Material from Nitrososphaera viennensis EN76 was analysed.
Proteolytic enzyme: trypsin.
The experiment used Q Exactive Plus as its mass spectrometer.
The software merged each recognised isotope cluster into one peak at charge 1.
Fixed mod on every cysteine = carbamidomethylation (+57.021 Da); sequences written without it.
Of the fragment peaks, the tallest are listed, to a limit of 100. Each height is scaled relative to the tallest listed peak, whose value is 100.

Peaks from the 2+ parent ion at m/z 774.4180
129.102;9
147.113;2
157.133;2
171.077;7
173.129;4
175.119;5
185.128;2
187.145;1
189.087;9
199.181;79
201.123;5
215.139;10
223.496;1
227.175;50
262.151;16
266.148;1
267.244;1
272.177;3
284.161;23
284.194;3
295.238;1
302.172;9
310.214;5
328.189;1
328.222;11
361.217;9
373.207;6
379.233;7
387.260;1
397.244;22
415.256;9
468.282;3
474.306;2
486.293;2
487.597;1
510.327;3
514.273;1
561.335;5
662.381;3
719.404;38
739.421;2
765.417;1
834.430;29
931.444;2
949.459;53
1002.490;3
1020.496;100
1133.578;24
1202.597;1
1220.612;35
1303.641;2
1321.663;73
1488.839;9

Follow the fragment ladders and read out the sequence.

Precursor m/z 774.4180, charge 2+, neutral mass 1546.821 Da.

y ladder, read from the C-terminal end, beginning with water plus a proton (19.018):
y1 175.119: +156.101 = R
y2 262.151: +87.032 = S
y3 361.217: +99.066 = V
y4 474.306: +113.089 = L/I
y5 561.335: +87.029 = S
y6 662.381: +101.046 = T
y7 719.404: +57.023 = G
y8 834.430: +115.026 = D
y9 949.459: +115.029 = D
y10 1020.496: +71.037 = A
y11 1133.578: +113.082 = L/I
y12 1220.612: +87.034 = S
y13 1321.663: +101.051 = T
Step from the last y ion to MH+: 226.17 = perhaps L/I + L/I

b fragments, read from the N-terminus, starting with one proton (1.007):
b2 227.175: +226.168 = perhaps L/I + L/I
b3 328.222: +101.047 = T
b4 415.256: +87.034 = S

From these steps alone: [gap 226.168]TSLADDGTSLVSR. L stands for leucine or isoleucine, which have the same mass.

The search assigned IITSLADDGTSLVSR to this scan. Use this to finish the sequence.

226.168 = II (calculated 226.168)
The whole peptide comes to 1546.820 Da, against 1546.821 measured.

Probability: 99%
Assigned peaks: y1 175.119 | y2 262.151 | y3 361.217 | y4 474.306 | y5 561.335 | y6 662.381 | y7 719.404 | y8 834.430 | y9 949.459 | y10 1020.496 | y11 1133.578 | y12 1220.612 | y13 1321.663 | b2 227.175 | b3 328.222 | b4 415.256 | y9-H2O 931.444 | y10-H2O 1002.490 | y12-H2O 1202.597 | y13-H2O 1303.641 | b3-H2O 310.214 | b4-H2O 397.244 | b5-H2O 510.327 | a2 199.181 | a4 387.260 | prec-H2O++ 765.417 | int. LA-CO 157.133 | int. TS-H2O 171.077 | int. SL-CO 173.129 | int. LA 185.128 | int. IT-CO 187.145 | int. TS 189.087 | int. SL 201.123 | int. IT 215.139 | int. ITS-H2O 284.161 | int. ITS 302.172 | int. TSLA 373.207